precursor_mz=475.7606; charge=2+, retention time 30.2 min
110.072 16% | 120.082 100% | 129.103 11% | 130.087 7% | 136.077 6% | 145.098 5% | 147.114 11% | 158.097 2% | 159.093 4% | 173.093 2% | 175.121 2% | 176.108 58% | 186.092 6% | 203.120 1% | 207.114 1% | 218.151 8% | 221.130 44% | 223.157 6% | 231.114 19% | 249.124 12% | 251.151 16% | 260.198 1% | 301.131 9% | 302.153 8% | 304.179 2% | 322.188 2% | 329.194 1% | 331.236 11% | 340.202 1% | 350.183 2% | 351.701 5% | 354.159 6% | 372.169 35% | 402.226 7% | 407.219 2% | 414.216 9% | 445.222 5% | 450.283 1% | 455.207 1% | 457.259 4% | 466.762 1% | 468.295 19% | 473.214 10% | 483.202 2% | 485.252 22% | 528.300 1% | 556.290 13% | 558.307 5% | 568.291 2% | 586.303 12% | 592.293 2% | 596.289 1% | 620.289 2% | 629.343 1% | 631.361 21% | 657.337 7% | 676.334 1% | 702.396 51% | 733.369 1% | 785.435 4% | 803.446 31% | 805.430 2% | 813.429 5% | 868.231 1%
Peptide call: FTAYHLAK
Reliability: 99%
Mods: none
Molecular formula: C46H67N11O11
Bonds covered: 7 of 7
Species: Homo sapiens
Neutral mass: 949.507 Da
Peak labels:
110.072 → immonium H
120.082 → immonium F
129.103 → y1-H2O
130.087 → y1-NH3
136.077 → immonium Y
145.098 → int TA-CO
147.114 → y1
173.093 → int TA
218.151 → y2
221.130 → a2
223.157 → int HL-CO
231.114 → b2-H2O
249.124 → b2
251.151 → int HL
301.131 → int YH
302.153 → b3-H2O
322.188 → int HLA
331.236 → y3
351.701 → y6²⁺
372.169 → int AYH
402.226 → y7²⁺
414.216 → int YHL
450.283 → y4-H2O
468.295 → y4
473.214 → int TAYH
485.252 → int AYHL
592.293 → a5
620.289 → b5
631.361 → y5
702.396 → y6
733.369 → b6
785.435 → y7-H2O
803.446 → y7

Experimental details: Source organism: Homo sapiens. MS/MS fragmentation: HCD.